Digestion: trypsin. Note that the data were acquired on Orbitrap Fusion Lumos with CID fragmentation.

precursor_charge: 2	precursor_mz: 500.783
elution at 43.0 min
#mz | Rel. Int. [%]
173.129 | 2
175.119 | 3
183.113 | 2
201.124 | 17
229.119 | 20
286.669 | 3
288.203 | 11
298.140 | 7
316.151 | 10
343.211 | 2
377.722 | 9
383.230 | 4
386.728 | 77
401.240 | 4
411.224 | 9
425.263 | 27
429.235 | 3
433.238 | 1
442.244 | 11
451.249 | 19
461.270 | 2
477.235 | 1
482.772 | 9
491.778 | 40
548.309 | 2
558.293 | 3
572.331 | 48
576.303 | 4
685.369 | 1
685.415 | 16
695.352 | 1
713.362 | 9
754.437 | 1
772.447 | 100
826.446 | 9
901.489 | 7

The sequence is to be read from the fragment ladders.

The neutral mass calculated from the precursor m/z 500.783 and charge 2+ is 999.551 Da.

From a start of water plus a proton (19.018), the y ions read from the C-terminal end:
y1 175.119: +156.101 = R
y2 288.203: +113.084 = L/I
y3 425.263: +137.060 = H
y4 572.331: +147.068 = F
y5 685.415: +113.084 = L/I
y6 772.447: +87.032 = S
y7 901.489: +129.042 = E
Intact peptide (MH+) less the final y ion: 99.07 = V

b ladder, starting at 1.007 for a proton, read from the N-terminus:
b2 229.119: +228.112 = a mass that would fit D + L/I, or E + V, or M + P
b3 316.151: +87.032 = S
b4 429.235: +113.084 = L/I
b5 576.303: +147.068 = F
b6 713.362: +137.059 = H
b7 826.446: +113.084 = L/I
Remaining mass between the last b ion and MH+ - H2O: 156.10 = R

Peptide matched to the spectrum: VESLFHLR, computed mass 999.550 Da. The masses do not tell L from I, so that choice is not read from the ladders.

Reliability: very high
Fragment assignments:
175.119  y1
201.124  a2
229.119  b2
286.669  y4++
288.203  y2
298.140  b3-H2O
316.151  b3
343.211  y5++
377.722  y6-H2O++
386.728  y6++
401.240  a4
411.224  b4-H2O
425.263  y3
429.235  b4
442.244  y7-H2O++
451.249  y7++
477.235  int ESLF
491.778  parent-H2O++
548.309  a5
558.293  b5-H2O
572.331  y4
576.303  b5
685.369  a6
685.415  y5
695.352  b6-H2O
713.362  b6
754.437  y6-H2O
772.447  y6
826.446  b7
901.489  y7